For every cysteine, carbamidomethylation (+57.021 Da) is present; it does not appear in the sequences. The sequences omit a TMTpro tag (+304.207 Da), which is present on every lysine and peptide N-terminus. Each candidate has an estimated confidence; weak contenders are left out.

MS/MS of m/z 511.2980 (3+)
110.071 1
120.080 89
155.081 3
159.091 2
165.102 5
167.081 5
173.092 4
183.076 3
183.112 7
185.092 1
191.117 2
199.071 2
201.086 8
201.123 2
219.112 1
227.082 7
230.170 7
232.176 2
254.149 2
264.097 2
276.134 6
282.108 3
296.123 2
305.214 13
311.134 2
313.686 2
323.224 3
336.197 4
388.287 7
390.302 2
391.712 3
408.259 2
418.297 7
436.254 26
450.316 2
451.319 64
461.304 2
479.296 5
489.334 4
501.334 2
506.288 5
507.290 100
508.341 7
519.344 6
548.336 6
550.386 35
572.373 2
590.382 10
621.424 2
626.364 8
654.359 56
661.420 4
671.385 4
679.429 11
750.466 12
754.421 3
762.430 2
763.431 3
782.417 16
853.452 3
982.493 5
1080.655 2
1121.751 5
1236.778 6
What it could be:
* MAFQAEVK	99%
Modifications: only the fixed ones
Formula: C57[13C]14H116N12[15N]4O18S
Monoisotopic mass: 1530.8725 Da
Precursor error: -0.2 ppm
Matched intensity: 76%
Bond coverage: 7 of 7
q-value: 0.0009
Observed mass: 1530.872 Da
Order taken from the database: none
Explained peaks: 507.290 (b(2)+); 120.080 (imm(F)); 451.319 (y(1)+); 654.359 (b(3)+); 550.386 (y(2)+); 436.254 (b(1)+); 782.417 (b(4)+); 305.214 (whole tag); 750.466 (y(4)+); 679.429 (y(3)+); 626.364 (a(3)+); 201.086 (AE internal); 276.134 (FQ internal); 479.296 (a(2)+); 982.493 (b(6)+); 173.092 (AE-CO internal); 661.420 (y(3)-H2O+); 853.452 (b(5)+); 754.421 (a(4)+); 183.076 (AE-H2O internal); 408.259 (a(1)+); 191.117 (AF-CO internal); 219.112 (AF internal)

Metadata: Protein digestion was performed with trypsin. Instrument | Orbitrap Exploris 480. Fragment peaks have been charge-reduced to 1+ wherever their charge could be determined.